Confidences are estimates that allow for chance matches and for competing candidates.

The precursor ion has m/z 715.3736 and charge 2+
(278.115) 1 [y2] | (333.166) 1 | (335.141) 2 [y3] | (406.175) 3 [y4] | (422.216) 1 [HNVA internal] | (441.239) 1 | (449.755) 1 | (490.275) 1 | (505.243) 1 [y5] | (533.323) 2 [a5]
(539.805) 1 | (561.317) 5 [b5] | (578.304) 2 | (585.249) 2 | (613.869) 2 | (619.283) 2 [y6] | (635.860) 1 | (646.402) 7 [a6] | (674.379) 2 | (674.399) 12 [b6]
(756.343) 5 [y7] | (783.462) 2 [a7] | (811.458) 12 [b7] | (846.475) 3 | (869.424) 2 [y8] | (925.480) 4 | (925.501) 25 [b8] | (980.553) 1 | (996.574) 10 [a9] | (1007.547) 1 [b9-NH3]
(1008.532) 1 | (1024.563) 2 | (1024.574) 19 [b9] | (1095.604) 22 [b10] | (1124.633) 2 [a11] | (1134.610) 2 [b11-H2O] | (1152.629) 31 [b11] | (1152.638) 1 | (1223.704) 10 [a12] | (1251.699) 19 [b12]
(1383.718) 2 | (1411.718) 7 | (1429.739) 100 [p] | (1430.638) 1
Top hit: RGLAYIHNVAGVC[Carbamidomethyl] (prob. 0.99)
Elemental formula: C62H100N20O17S
Calculated mass: 1428.7296 Da
Share of listed intensity explained: 90%
Termini: one end was not made by the enzyme

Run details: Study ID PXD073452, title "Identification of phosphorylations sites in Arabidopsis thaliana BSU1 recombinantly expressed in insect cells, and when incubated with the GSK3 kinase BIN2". Species sampled: Arabidopsis thaliana. Recombinant proteins run on SDS-PAGE, Coomassie-stained bands excised and digested with trypsin or chymotrypsin; nano-LC C18 reversed-phase separation with data-dependent MS/MS on a timsTOF Pro (PASEF) or Orbitrap Fusion (HCD, ion trap MS2). The protein sample was treated with chymotrypsin for digestion.